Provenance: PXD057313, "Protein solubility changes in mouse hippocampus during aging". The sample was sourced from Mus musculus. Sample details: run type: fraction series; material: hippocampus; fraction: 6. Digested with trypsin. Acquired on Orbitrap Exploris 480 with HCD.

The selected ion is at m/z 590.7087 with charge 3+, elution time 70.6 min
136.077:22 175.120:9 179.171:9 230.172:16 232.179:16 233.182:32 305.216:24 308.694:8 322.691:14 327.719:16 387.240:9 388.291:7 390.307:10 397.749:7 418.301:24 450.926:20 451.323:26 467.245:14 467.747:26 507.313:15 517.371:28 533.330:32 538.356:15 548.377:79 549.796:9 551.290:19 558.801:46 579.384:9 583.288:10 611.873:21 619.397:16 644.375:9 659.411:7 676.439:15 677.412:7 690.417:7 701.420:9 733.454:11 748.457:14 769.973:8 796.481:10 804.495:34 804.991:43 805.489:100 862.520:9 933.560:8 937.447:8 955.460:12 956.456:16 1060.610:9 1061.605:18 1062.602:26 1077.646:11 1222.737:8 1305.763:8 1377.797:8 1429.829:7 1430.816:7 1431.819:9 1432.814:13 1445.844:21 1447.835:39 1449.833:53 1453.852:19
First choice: [+304.2071]-LDGK[+304.2071]AEPK[+304.2071] (confidence 99%)
Molecular formula: C61[13C]21H139N13[15N]6O22; Theoretical neutral mass: 1769.0869 Da; Explained intensity: 23%; Bonds covered: 5 of 7; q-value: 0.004; Source protein: Ras GTPase-activating-like protein IQGAP2 (Iqgap2, Q3UQ44); Residues: 1464-1471; Organism: Mus musculus
Annotation: 451.323 = y1+ | 548.377 = y2+ | 748.457 = y4+ | 619.397 = y6++ | 418.301 = b1+ | 533.330 = b2+ | 1222.737 = b6+ | 611.873 = b6++ | 659.411 = y3-H2O+ | 390.307 = a1+ | 690.417 = int GK[+304.2071]AE | 305.216 = whole tag